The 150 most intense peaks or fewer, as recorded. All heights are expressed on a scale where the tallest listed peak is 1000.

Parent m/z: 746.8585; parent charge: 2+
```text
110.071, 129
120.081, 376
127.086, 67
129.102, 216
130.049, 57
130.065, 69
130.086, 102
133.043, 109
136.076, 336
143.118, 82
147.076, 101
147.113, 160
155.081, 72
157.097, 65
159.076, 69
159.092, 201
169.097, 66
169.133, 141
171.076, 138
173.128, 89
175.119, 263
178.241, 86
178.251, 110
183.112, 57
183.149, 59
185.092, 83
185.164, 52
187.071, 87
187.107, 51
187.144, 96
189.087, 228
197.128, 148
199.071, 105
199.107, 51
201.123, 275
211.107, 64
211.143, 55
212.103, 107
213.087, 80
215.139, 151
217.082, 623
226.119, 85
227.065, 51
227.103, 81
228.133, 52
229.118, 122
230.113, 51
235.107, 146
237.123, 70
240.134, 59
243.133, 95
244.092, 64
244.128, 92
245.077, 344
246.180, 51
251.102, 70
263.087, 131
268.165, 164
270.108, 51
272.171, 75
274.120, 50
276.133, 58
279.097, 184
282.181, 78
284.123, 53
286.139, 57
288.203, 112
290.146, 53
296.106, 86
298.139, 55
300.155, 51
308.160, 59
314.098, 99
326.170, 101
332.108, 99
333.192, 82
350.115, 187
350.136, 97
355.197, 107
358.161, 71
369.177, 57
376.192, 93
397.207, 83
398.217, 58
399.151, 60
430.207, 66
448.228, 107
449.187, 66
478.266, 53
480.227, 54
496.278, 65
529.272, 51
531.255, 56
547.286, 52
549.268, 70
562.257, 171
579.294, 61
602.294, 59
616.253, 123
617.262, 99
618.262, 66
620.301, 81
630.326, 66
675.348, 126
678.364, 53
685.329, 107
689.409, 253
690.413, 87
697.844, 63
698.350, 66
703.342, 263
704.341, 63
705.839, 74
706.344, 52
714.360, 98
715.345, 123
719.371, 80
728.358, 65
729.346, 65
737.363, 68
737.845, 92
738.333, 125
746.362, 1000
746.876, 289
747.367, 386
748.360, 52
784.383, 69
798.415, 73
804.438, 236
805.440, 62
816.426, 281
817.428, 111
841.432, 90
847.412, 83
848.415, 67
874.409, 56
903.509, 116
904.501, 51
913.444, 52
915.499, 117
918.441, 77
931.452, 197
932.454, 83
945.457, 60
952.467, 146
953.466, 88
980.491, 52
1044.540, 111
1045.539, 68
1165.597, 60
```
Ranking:
#1 EVPVASGSGFIVSED 80%
Matched peaks:
120.081 → imm. F
245.077 → y2-H2O
201.123 → a2
931.452 → b10
263.087 → y2
229.118 → b2
1044.540 → b11
326.170 → b3
332.108 → y3-H2O
932.454 → b10 iso1
784.383 → b9
1045.539 → b11 iso1
449.187 → y4
496.278 → b5
211.107 → b2-H2O
308.160 → b3-H2O
478.266 → b5-H2O
913.444 → b10-H2O

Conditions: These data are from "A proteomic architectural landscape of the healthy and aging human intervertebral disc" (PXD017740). In terms of species, the sample is from Homo sapiens. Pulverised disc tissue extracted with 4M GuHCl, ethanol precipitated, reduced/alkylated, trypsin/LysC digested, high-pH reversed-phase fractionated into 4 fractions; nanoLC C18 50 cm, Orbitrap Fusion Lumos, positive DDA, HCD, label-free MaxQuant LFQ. The sample: material: intervertebral disc; extract: 4M guanidine hydrochloride extract, tryptic peptides; fraction: high pH reversed-phase fraction 2. The digestion used trypsin. Fragmentation by HCD; spectra measured on Orbitrap Fusion Lumos.